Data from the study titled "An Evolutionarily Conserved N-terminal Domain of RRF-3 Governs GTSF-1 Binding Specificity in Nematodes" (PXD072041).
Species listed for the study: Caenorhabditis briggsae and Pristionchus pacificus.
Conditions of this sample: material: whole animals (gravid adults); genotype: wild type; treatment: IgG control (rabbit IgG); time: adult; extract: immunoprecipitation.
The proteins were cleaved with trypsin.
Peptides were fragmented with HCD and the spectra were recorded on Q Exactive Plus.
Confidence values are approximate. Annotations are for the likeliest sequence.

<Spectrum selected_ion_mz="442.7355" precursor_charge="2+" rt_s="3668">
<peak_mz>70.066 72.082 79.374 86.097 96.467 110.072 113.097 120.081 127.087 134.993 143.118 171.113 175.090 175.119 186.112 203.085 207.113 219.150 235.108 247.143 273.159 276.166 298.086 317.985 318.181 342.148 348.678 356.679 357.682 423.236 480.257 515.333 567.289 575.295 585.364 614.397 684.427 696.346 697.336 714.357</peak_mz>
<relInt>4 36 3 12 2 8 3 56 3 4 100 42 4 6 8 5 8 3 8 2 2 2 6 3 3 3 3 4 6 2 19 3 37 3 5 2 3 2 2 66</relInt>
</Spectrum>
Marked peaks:
72.082 immonium V
120.081 immonium F
143.118 a2
171.113 b2
175.119 y1
207.113 internal FS-CO
219.150 internal VF-CO
235.108 internal FS
247.143 internal VF
276.166 y2
318.181 b3
348.678 y6-H2O++
357.682 y6++
423.236 y3
480.257 y4
567.289 y5
696.346 y6-H2O
697.336 y6-NH3
714.357 y6
Peptide call: AVFSGFTR
Probability correct: 99%
Mods: none; Molecular formula: C41H61N11O11; Mass error: +1.4 ppm; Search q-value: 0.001; Measured neutral mass: 883.456 Da